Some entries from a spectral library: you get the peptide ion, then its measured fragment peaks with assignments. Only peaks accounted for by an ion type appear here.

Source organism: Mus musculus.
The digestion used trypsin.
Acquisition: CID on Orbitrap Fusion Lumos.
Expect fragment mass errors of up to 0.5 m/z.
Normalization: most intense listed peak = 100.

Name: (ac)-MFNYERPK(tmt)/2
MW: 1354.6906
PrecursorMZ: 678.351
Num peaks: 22
321.0 7 b_2
376.3 13 y_1
435.2 12 b_3
455.3 5 y_2-H2O
473.4 100 y_2
474.4 6 y_2 isotope
518.4 10 y_6²⁺
591.9 48 y_7²⁺
598.3 8 b_4
599.4 3 b_4 isotope
612.4 13 y_3-NH3
629.5 9 y_3
669.5 35 precursor-H2O²⁺
758.5 10 y_4
883.4 34 b_6
884.5 7 b_6 isotope
904.5 11 y_5-NH3
921.5 8 y_5
922.5 6 y_5 isotope
1035.6 10 y_6
1182.7 5 y_7
1183.7 3 y_7 isotope
Certainty: high, 99%

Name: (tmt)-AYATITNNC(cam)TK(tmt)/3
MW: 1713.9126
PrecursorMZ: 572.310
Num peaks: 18
358.2 19 y_1-H2O
359.2 20 y_1-NH3
376.2 54 y_1 or y_4²⁺
425.9 26 b_6²⁺
433.4 20 y_5²⁺
473.9 18 b_7-H2O²⁺
477.4 89 y_2
478.3 15 y_2 isotope
483.9 25 y_6²⁺
540.1 99 b_8²⁺ or y_7²⁺
620.0 100 b_9²⁺
637.4 29 y_3
749.5 39 b_5
750.5 16 b_5 isotope
850.5 22 b_6
851.5 6 b_6 isotope
964.6 6 b_7
1079.6 5 y_7
Certainty: high, 99%